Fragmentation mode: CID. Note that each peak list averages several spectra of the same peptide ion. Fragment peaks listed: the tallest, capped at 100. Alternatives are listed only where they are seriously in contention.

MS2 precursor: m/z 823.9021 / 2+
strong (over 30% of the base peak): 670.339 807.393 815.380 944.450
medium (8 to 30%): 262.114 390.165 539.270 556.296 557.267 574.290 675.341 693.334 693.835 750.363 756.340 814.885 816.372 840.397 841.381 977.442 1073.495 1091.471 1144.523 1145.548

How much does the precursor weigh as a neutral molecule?
1645.790 Da, from (m/z − 1.00728) × 2.

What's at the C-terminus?
Arginine, symbol R.

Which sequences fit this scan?
FNQLAEHHNHMLR
Match confidence: firm

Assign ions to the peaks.
556.296 (y4), 670.339 (y5), 807.393 (y6), 944.450 (y7), 1073.495 (y8), 1144.523 (y9), 693.334 (y11++), 750.363 (y12++), 262.114 (b2), 390.165 (b3), 574.290 (b5), 840.397 (b7), 977.442 (b8), 1091.471 (b9), 539.270 (y4-NH3), 557.267 (b5-NH3), 814.885 (precursor-H2O++), 815.380 (precursor-NH3++), 693.835 (y11++ isotope)

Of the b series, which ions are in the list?
b2, b3, b5, b7, b8 and b9.

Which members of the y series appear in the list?
y4, y5, y6, y7, y8, y9, y11 and y12.

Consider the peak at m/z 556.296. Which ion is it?
m/z 556.296 is y4: the last 4 residues (HMLR), charge 1+.